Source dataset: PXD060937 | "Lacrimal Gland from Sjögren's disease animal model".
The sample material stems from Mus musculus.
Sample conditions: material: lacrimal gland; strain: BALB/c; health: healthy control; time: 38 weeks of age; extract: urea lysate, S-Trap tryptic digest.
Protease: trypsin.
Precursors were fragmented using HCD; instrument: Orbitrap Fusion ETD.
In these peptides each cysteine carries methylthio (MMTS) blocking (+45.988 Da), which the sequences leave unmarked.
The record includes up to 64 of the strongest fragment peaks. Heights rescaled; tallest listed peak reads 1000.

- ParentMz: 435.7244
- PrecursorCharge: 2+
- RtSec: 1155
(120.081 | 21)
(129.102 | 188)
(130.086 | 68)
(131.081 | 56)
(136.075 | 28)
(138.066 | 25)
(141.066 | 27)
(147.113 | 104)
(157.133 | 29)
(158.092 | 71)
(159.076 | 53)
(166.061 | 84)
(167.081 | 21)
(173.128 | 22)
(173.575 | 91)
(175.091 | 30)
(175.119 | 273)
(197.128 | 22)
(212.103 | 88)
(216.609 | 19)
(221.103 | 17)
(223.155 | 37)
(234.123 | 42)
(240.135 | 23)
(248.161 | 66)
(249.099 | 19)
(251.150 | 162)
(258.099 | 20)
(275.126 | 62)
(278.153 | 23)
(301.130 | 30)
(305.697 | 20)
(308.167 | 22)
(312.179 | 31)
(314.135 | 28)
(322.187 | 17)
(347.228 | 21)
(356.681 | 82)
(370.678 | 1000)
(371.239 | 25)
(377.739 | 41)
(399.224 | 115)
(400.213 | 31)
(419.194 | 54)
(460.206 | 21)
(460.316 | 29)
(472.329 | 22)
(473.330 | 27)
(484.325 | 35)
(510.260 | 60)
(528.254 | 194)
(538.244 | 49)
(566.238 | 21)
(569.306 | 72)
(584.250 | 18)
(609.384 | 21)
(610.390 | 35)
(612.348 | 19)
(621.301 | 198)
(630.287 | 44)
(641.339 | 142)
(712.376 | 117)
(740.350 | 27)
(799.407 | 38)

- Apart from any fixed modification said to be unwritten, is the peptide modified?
  No, there is none to report.

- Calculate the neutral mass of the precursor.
  869.434 Da = 2 × (m/z − 1.00728).

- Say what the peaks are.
  y1 at 175.119; y4 at 528.254; y5 at 641.339; y6 at 712.376; b3-H2O at 212.103; y1-NH3 at 158.092; a2 at 131.081; b2 at 159.076; y7 at 799.407; y2 at 312.179; b2-H2O at 141.066

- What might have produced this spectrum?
  ASALESHR (99%)

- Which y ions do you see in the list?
  y1, y2, y4, y5, y6 and y7.

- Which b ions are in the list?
  b2.